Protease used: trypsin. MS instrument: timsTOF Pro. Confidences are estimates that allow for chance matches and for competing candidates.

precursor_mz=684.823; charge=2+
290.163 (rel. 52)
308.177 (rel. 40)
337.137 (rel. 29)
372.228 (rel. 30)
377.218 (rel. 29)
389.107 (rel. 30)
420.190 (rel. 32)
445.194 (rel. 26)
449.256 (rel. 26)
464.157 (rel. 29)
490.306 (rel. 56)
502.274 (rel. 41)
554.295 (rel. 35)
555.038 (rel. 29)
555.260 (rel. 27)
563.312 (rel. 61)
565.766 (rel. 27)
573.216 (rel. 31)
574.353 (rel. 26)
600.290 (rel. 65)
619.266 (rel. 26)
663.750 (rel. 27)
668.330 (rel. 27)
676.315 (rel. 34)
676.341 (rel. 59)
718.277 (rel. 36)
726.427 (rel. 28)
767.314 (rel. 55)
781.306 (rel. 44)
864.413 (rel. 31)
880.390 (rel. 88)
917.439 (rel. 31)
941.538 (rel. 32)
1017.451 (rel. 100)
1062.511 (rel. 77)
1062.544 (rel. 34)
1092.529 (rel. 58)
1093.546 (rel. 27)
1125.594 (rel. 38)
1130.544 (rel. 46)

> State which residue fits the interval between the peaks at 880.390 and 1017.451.
The two peaks differ by 137.061; this matches histidine (H), residue mass 137.059.

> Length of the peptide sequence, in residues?
It contains 11 residues.

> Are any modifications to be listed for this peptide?
Yes, it bears propionamide on C9.

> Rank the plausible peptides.
1. THLHLAEDC[+71.0371]MK (0.99)

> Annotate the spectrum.
mz,ion
767.314,y6
880.390,y7
1017.451,y8
1130.544,y9
565.766,y9 2+
917.439,b8
676.315,p-NH3 2+